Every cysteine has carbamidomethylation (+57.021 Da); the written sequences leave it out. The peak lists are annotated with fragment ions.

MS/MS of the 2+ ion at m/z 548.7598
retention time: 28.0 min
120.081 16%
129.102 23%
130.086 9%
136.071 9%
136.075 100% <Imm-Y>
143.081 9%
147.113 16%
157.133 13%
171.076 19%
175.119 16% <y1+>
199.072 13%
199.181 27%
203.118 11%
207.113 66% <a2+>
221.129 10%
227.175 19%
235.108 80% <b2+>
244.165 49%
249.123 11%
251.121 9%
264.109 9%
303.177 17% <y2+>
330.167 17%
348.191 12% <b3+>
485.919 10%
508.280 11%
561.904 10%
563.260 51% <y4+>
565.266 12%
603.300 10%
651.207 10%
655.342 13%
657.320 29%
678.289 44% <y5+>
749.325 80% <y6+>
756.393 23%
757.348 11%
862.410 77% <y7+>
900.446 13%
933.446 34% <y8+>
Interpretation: YALADMEQR
Certainty: almost certain
Explained intensity: 57%
Source protein: T9SS type A sorting domain-containing protein (Fjoh_3777, A5FDD4)
Protein positions: 412-420
Taxon: Flavobacterium johnsoniae
Precursor neutral mass: 1095.505 Da
Order not shown by the fragments: M6-E7

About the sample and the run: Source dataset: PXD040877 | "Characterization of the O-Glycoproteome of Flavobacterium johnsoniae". organism=Flavobacterium johnsoniae UW101. The sample: strain: UW101; extract: SDS-PAGE gel bands, trypsin digest. Digested with trypsin. Acquisition instrument: Orbitrap Fusion Lumos.